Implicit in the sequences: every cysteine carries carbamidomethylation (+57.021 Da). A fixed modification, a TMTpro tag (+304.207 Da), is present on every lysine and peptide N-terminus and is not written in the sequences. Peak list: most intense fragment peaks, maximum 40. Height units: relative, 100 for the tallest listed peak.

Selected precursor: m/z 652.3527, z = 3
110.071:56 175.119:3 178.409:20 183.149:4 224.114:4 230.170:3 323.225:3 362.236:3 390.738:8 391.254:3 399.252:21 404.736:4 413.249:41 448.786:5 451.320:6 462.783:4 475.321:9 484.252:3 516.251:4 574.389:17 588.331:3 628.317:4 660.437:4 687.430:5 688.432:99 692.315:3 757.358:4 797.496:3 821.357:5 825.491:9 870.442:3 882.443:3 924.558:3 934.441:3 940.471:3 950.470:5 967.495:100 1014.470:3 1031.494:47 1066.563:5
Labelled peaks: 175.12 y1+ +R | 692.32 y5+ | 821.36 y6+ +E | 934.44 y7+ +L | 1031.49 y8+ +P | 516.25 y8++ | 362.24 b1+ +G | 475.32 b2+ +L | 574.39 b3+ +V | 688.43 b4+ +N | 825.49 b5+ +H | 413.25 b5++ | 924.56 b6+ +V | 462.78 b6++ | 628.32 y5-CH4SO+ | 757.36 y6-CH4SO+ | 870.44 y7-CH4SO+ | 967.50 y8-CH4SO+ | 1014.47 y8-NH3+ | 484.25 y8-CH4SO++ | 1066.56 y9-CH4SO+ | 404.74 b5-NH3++ | 660.44 a4+ | 797.50 a5+ | 110.07 imm(H)
Proposed peptide: GLVNHVPLEQM[Oxidation]QNR (0.99)
Calculated mass: 1954.0379 Da | Mass error: -0.8 ppm | Bonds covered: 10 of 13 | Protein: Aminoacyl tRNA synthase complex-interacting multifunctional protein 1 (AIMP1, Q12904) | Residues whose order the peaks leave open: Q10-N13

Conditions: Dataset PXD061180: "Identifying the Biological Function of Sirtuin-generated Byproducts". Source species: Homo sapiens. Experimental condition: strain: HCT116; material: cell lysate; extract: soluble fraction after 48-58 °C heat gradient; multiplexed treatments: water control, O-acetyl-ADP-ribose, ADP-ribose, nicotinamide, NAD, AMP (1 mM each). The digest was prepared with trypsin. Instrument: Orbitrap Fusion Lumos, HCD.